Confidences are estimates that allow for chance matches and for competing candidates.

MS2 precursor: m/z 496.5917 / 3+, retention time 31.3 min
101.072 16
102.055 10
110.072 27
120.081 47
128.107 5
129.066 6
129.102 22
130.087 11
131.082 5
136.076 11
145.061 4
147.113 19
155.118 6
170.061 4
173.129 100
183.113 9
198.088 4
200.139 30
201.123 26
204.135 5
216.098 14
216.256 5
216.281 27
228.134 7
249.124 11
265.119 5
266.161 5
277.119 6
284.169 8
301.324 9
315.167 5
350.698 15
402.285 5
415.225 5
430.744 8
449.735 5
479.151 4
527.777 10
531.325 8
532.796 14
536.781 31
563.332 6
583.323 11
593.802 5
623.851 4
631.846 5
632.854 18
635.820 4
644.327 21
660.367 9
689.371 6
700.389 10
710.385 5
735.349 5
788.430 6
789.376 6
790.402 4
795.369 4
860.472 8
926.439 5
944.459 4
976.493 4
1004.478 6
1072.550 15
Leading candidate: TVTNPDTGRYVHK
Chance of being right: 0.99
Next best: -
Modifications: none | Monoisotopic mass: 1486.7528 Da | Precursor mass error: +0.3 ppm | Bonds covered: 6 of 12 | From protein: Contactin-1 (Cntn1, P12960) | Position in protein: 760-772 | Measured neutral mass: 1486.753 Da | Cleavage: one end was not made by the enzyme | Order taken from the database: T1-V2, P5-D6, T7-V11
Fragment matches: 110.07 -> imm H; 129.10 -> y1-H2O; 130.09 -> y1-NH3; 136.08 -> imm Y; 147.11 -> y1; 173.13 -> a2; 183.11 -> b2-H2O; 198.09 -> internal TN-H2O; 201.12 -> b2; 216.10 -> internal TN; 266.16 -> y2-H2O; 284.17 -> y2; 315.17 -> internal VTN; 430.74 -> y7++; 527.78 -> y9-H2O++; 536.78 -> y9++; 593.80 -> y10++; 644.33 -> y11++; 860.47 -> y7; 1072.55 -> y9

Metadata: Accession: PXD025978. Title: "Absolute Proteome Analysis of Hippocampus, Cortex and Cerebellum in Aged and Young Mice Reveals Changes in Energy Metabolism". Sample: Mus musculus. Conditions of this sample: strain: C57BL/10J; extract: SDS lysate, MED FASP LysC and trypsin digest. Enzyme: trypsin. Fragmentation was carried out by HCD, with Q Exactive HF as the instrument.